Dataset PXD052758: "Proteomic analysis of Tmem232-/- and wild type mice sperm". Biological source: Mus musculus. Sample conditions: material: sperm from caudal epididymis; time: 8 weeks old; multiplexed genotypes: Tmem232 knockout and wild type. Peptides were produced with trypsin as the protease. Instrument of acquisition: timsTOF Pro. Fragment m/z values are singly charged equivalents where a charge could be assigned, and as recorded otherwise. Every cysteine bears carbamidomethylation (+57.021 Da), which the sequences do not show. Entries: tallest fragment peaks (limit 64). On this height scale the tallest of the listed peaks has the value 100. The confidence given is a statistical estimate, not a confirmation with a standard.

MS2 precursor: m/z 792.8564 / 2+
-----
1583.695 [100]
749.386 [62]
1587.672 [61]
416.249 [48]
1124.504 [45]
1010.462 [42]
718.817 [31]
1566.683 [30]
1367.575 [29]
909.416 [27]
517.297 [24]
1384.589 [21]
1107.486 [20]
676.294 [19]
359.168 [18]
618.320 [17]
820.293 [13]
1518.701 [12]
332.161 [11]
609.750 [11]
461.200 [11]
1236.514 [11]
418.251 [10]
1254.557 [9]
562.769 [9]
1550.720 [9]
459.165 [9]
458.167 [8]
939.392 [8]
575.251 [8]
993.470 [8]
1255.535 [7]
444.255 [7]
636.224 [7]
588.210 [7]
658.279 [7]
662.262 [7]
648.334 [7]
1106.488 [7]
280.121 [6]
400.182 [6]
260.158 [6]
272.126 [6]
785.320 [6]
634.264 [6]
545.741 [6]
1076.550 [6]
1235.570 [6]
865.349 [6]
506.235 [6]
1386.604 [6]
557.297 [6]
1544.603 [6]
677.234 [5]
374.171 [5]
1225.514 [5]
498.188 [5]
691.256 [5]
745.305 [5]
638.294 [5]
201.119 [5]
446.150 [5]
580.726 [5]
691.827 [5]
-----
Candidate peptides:
  SIMENTCTMTPTAK - 99%
Formula: C63H109N17O24S3 | Matched intensity: 44% | Bond coverage: 10 of 13 | Protein: Acrosin-binding protein (Acrbp, Q3V140) | Position in protein: 328-341 | Taxon: Mus musculus
Explained peaks: 416.249 = y(4); 517.297 = y(5); 648.334 = y(6); 749.386 = y(7); 909.416 = y(8); 1010.462 = y(9); 1124.504 = y(10); 1384.589 = y(12); 201.119 = b(2); 332.161 = b(3); 461.200 = b(4); 575.251 = b(5); 676.294 = b(6); 1367.575 = b(12); 1106.488 = y(10)-H2O; 1107.486 = y(10)-NH3; 1236.514 = y(11)-NH3; 658.279 = b(6)-H2O; 374.171 = internal IME